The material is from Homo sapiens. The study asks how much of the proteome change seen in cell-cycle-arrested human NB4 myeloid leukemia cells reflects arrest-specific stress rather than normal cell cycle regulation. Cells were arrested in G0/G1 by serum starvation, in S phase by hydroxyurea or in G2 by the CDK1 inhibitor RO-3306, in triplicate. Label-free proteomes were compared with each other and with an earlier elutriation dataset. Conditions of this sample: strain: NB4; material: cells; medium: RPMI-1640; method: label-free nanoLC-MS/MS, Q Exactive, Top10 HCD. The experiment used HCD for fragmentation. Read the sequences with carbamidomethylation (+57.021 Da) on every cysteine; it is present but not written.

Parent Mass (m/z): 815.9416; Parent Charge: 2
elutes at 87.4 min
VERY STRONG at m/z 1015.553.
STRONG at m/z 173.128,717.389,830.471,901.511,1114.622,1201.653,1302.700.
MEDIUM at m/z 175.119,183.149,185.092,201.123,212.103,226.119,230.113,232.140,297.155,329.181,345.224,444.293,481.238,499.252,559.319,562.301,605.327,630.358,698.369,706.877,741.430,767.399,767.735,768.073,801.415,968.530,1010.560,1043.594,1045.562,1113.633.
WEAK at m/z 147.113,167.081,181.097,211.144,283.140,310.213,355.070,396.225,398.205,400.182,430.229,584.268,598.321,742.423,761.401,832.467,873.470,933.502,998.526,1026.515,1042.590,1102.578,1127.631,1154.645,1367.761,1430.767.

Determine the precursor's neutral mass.
Computed: 1629.869 Da. Method: (m/z − 1.00728) × 2.

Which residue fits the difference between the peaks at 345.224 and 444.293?
The match is valine (V): gap 99.069, residue mass 99.068.

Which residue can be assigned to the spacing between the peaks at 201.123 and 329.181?
With a residue mass of 128.059, glutamine (Q) matches the gap of 128.058.

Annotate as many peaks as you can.
175.119 [y1], 232.140 [y2], 345.224 [y3], 444.293 [y4], 559.319 [y5], 630.358 [y6], 717.389 [y7], 830.471 [y8], 901.511 [y9], 1015.553 [y10], 1114.622 [y11], 1201.653 [y12], 1302.700 [y13], 1430.767 [y14], 201.123 [b2], 329.181 [b3], 430.229 [b4], 801.415 [b8], 998.526 [y10-NH3], 706.877 [y14-H2O 2+], 499.252 [b5-H2O], 598.321 [b6-H2O], 173.128 [a2], 212.103 [internal-QT-H2O], 230.113 [internal-QT]

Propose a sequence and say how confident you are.
SIQTSVNALSADVLGR 99%

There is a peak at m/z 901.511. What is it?
The peak at m/z 901.511 belongs to y9, i.e. the last 9 residues (ALSADVLGR), charge 1+.

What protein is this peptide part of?
T-complex protein 1 subunit eta (CCT7, Q99832), residues 329 to 344.

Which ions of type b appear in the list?
b2, b3, b4 and b8.

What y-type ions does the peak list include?
y1, y2, y3, y4, y5, y6, y7, y8, y9, y10, y11, y12, y13 and y14.